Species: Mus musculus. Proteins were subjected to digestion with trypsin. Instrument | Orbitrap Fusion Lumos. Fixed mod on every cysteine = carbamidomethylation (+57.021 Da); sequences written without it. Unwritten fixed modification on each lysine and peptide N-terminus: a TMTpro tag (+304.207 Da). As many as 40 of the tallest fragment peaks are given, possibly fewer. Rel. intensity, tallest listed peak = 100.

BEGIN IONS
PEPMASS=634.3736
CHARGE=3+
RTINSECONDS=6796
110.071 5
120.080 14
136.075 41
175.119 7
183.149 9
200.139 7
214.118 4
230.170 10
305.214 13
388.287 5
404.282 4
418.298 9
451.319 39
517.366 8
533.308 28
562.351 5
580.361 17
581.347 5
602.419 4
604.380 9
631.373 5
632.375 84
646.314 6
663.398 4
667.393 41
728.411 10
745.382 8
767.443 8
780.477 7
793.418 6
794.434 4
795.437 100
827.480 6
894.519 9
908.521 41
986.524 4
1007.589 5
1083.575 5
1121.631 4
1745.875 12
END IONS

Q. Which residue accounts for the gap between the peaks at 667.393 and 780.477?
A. The gap is 113.084, which matches leucine or isoleucine (L/I), residue mass 113.084.

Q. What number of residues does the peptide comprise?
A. Its length is 11 residues.

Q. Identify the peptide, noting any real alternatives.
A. PMVYLVNLSEK - confident

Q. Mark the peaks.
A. Imm-Y (136.075) | int. VN (214.118) | whole tag (305.214) | y1 (451.319) | b2 (533.308) | y2-H2O (562.351) | y2 (580.361) | a3 (604.380) | b3 (632.375) | y3 (667.393) | a4 (767.443) | y4 (780.477) | b4 (795.437) | y5 (894.519) | b5 (908.521) | b6 (1007.589) | b7 (1121.631)

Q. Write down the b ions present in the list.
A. b2, b3, b4, b5, b6 and b7.